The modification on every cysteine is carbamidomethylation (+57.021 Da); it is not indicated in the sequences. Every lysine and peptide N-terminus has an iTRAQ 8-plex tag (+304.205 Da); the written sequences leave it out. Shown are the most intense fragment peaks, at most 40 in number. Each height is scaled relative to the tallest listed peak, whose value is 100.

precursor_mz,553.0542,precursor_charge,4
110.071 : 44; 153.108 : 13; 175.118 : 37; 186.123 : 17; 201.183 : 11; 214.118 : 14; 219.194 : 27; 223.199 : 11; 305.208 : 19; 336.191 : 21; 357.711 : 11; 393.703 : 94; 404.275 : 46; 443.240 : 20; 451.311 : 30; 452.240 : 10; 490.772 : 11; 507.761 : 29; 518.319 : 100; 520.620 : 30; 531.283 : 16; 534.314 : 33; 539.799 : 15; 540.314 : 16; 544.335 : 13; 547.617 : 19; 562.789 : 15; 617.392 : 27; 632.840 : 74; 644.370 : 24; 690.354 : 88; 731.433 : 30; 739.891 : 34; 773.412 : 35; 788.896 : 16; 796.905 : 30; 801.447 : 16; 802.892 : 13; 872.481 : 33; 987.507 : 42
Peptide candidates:
1. VNVNVDGEVENKER, probability 99%
Modifications: only the fixed ones
Elemental formula: C79[13C]14H157N27[15N]2O32
Calculated mass: 2208.1960 Da
Bond coverage: 8 of 13
From protein: Uncharacterized protein (PHATRDRAFT_46323, B7G0U2)
Location: 228-241
Organism: Phaeodactylum tricornutum
Observed mass: 2208.188 Da
Order taken from the database: G7-E8, V9-E13
Ion assignments: 518.319 -> b2 | 690.354 -> y9^2 | 632.840 -> y8^2 | 404.275 -> b1 | 175.118 -> y1 | 739.891 -> y10^2 | 731.433 -> b4 | 796.905 -> y11^2 | 617.392 -> b3 | 539.799 -> y6^2

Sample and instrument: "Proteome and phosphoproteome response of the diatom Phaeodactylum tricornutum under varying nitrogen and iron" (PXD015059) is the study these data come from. The sample under study is from Phaeodactylum tricornutum. Sample details: material: cells. The proteins underwent trypsin digestion. The instrument was LTQ Orbitrap Velos.